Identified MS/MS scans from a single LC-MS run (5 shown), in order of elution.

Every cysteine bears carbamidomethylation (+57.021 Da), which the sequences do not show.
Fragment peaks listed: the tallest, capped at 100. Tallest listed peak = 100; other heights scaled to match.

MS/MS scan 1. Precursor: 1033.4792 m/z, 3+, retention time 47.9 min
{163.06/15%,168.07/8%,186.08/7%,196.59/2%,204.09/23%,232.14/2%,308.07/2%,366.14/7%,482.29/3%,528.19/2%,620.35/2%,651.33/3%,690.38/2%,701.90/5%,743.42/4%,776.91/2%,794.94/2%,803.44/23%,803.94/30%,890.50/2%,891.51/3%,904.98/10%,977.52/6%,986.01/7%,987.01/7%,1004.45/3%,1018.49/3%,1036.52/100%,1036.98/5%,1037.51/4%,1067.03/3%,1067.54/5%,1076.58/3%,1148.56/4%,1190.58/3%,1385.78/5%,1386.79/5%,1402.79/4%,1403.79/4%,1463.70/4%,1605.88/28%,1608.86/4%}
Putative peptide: IVNVSSLAHHLGR with an N-glycan of about 1696 Da, composition not settled (90%)
Neutral mass: 3097.416 Da
Explained peaks: HexNAc-2H2O oxonium = 168.07, HexNAc-H2O oxonium = 186.08, HexNAc oxonium = 204.09, y2 = 232.14, HexHexNAc oxonium = 366.14, y4 = 482.29, Hex2HexNAc oxonium = 528.19, y6 = 690.38, Y0^2+ = 701.90, Y1^2+ = 803.44, Y1^2+ iso1 = 803.94, y8 = 890.50, y8 iso1 = 891.51, Y2^2+ = 904.98, y9 = 977.52, Y3^2+ = 986.01, Y4^2+ = 1067.03, Y4^2+ iso1 = 1067.54, y10 = 1076.58, Y0 = 1402.79, Y0 iso1 = 1403.79, Y1 = 1605.88

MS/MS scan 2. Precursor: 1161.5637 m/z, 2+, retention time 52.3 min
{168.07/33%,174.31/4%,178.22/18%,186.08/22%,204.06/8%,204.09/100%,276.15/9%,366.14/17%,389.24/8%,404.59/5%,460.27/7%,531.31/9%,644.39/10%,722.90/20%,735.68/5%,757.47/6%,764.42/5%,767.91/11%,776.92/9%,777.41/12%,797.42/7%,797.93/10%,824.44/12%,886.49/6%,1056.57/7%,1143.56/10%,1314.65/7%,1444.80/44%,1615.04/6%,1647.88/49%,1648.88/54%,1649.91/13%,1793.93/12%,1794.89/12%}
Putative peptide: N[+876.3223]STKQEILAALEK as its M+1 isotope (90%)
Chemical formula: C96H165N19O46; Calculated monoisotopic mass: 2320.1156 Da; Neutral mass: 2321.113 Da (M+1 peak); Stretches of unproven order: N1-E6, E12-K13
Explained peaks: HexNAc-2H2O oxonium = 168.07, HexNAc-H2O oxonium = 186.08, HexNAc oxonium = 204.09, y2 = 276.15, HexHexNAc oxonium = 366.14, y3 = 389.24, y4 = 460.27, y5 = 531.31, y6 = 644.39, Y0^2+ = 722.90, y7 = 757.47, Y1^2+ = 824.44, b10 = 1056.57, Y0 = 1444.80, Y1 = 1647.88, Y1 iso1 = 1648.88, Y1+Fuc = 1793.93

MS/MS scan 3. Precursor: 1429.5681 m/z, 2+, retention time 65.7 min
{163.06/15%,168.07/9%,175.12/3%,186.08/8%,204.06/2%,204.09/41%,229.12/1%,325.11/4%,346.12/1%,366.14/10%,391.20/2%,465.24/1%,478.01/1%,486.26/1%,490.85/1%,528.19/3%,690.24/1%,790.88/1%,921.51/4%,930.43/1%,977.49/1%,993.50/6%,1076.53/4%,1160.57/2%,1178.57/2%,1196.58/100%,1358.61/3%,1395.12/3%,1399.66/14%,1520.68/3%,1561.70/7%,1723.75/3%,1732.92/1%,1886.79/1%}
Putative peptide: DIFN[+1864.6342]ITDR (90%)
Chemical formula: C113H184N14O70; Calculated monoisotopic mass: 2857.1269 Da; Neutral mass: 2857.122 Da; Stretches of unproven order: D1-I2, F3-I5, T6-D7
Explained peaks: HexNAc-2H2O oxonium = 168.07, y1 = 175.12, HexNAc-H2O oxonium = 186.08, HexNAc oxonium = 204.09, b2 = 229.12, HexHexNAc oxonium = 366.14, y3 = 391.20, y4-H2O = 486.26, Hex2HexNAc oxonium = 528.19, Y0 = 993.50, Y1 = 1196.58, Y2 = 1399.66, Y3 = 1561.70, Y4 = 1723.75

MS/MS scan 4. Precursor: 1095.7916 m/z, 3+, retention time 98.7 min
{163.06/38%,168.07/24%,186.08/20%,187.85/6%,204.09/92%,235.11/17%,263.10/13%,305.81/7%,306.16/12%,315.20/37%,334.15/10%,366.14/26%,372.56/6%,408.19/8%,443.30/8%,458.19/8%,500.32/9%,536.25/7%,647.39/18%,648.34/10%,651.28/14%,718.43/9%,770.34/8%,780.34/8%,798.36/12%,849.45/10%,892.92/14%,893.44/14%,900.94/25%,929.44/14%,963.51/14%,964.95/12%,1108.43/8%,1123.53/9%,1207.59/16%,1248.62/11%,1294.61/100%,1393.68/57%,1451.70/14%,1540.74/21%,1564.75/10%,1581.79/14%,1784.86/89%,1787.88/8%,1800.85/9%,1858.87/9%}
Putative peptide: WFSAGLASN[+1702.5813]SSWLR as its M+1 isotope (90%)
Chemical formula: C137H210N22O70; Calculated monoisotopic mass: 3283.3549 Da; Neutral mass: 3284.353 Da (M+1 peak); Stretches of unproven order: W1-F2, S3-N9, S10-W12, L13-R14
Explained peaks: HexNAc-2H2O oxonium = 168.07, HexNAc-H2O oxonium = 186.08, HexNAc oxonium = 204.09, int(FS) = 235.11, a2 = 306.16, b2 = 334.15, HexHexNAc oxonium = 366.14, y5 = 648.34, Y1^2+ = 892.92, y12 = 1248.62, b12 = 1294.61, Y0 = 1581.79, Y1 = 1784.86

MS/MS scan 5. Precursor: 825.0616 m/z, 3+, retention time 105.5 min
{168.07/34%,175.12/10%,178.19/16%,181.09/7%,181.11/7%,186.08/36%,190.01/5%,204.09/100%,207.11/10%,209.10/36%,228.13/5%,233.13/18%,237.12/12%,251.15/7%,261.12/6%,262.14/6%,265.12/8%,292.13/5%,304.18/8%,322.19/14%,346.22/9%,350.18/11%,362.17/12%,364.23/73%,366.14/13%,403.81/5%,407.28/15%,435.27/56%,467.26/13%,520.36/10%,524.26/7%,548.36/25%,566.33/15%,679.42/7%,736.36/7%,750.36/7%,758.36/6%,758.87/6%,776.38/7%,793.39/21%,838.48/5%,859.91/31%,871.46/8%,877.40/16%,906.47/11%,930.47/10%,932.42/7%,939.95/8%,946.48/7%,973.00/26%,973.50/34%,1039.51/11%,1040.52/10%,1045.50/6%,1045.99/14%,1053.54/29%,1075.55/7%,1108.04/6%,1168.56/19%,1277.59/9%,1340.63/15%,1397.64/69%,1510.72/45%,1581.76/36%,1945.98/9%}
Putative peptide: LLHALGGDDFLGMLN[+730.2644]R as its M+1 isotope (90%)
Chemical formula: C105H170N24O42S; Calculated monoisotopic mass: 2471.1625 Da; Neutral mass: 2472.163 Da (M+1 peak); Stretches of unproven order: G6-F10, L11-N15
Explained peaks: HexNAc-2H2O oxonium = 168.07, y1 = 175.12, HexNAc-H2O oxonium = 186.08, HexNAc oxonium = 204.09, int(LGG) = 228.13, int(LHA) = 322.19, b3-H2O = 346.22, b3 = 364.23, HexHexNAc oxonium = 366.14, a4 = 407.28, b4 = 435.27, a5 = 520.36, b5 = 548.36, y14^2+ = 758.36, y14^2+ iso1 = 758.87, Y0^2+ = 871.46, Y1^2+ = 973.00, Y1^2+ iso1 = 973.50, b10 = 1039.51

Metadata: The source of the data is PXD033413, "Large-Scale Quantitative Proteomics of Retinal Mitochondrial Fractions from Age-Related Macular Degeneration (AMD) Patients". The analysed material came from Homo sapiens. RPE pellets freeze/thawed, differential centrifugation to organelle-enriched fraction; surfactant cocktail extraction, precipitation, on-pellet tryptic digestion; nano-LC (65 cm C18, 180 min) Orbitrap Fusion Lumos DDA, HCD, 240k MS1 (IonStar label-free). The sample: material: retinal pigment epithelium, organelle-enriched fraction; clinical group: early AMD (Minnesota Grading System stage 2). For digestion, trypsin was used. Tandem mass spectra were obtained on Orbitrap Fusion Lumos.